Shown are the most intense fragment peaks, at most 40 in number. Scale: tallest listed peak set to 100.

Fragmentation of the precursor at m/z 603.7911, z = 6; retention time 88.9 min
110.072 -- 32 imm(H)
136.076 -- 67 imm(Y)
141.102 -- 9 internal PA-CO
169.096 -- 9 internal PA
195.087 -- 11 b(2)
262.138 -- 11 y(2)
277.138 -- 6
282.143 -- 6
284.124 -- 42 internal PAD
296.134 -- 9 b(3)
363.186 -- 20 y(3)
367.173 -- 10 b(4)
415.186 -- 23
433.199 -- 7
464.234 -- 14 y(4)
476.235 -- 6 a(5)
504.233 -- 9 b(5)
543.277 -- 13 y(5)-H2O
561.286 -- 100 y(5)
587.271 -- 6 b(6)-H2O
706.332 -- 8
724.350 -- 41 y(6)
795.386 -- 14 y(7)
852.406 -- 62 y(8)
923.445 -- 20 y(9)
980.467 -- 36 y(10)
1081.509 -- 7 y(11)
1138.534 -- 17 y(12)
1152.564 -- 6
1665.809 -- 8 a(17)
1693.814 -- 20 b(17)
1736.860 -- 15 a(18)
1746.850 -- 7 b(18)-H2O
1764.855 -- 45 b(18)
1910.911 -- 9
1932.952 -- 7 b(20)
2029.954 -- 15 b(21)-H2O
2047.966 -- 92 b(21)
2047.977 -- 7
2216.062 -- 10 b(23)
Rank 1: HGTAHTGPHGHHRPAAAAPADPAYTGTGAGAYPTTDK
Estimated confidence: 99%
Alternative assignments: none
Calculated monoisotopic mass: 3616.6944 Da
Matched intensity: 91%
Backbone bonds with an ion: 20 of 36
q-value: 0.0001
Precursor neutral mass: 3616.703 Da
Order taken from the database: H1-G2, T6-A17, P19-A20, P22-A23, Y24-T25, D36-K37

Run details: The sample was digested using trypsin. The data come from TripleTOF 5600.